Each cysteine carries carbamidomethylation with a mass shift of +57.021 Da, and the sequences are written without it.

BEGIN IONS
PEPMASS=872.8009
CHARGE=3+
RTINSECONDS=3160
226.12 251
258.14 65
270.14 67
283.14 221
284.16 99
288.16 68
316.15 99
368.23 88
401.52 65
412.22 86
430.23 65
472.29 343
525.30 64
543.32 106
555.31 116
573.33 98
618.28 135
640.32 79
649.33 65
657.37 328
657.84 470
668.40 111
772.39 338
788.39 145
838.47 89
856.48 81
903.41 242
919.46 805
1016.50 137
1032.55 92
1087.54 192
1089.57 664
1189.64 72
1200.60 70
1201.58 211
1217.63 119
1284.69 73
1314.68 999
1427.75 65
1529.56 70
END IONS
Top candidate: LTSVTALSTISDLPQGIFDNAPTVR (90%)
Mods: none | Precursor mass error: +0.1 ppm | Explained intensity: 77% | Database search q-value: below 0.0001 | Measured neutral mass: 2615.381 Da | Stretches of unproven order: L1-A6, L7-D12, P22-R25
Peak assignments: 472.29 -> y4, 543.32 -> y5, 657.37 -> y6, 772.39 -> y7, 919.46 -> y8, 1032.55 -> y9, 1089.57 -> y10, 1217.63 -> y11, 1314.68 -> y12, 657.84 -> y12 2+, 1427.75 -> y13, 573.33 -> b6, 1189.64 -> b12, 1200.60 -> y11-NH3, 649.33 -> y12-NH3 2+, 284.16 -> b3-H2O, 555.31 -> b6-H2O, 668.40 -> b7-H2O, 856.48 -> b9-H2O, 1284.69 -> b13-H2O, 226.12 -> internal PQ, 270.14 -> internal APT, 283.14 -> internal PQG, 288.16 -> internal TSV, 316.15 -> internal ISD

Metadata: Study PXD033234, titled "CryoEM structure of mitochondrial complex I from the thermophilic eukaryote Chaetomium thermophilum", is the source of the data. The biological material was derived from Thermochaetoides thermophila. Recorded for this sample: material: purified mitochondrial complex I. The sample was digested using trypsin. Instrument: Orbitrap Fusion Lumos (fragmentation by HCD).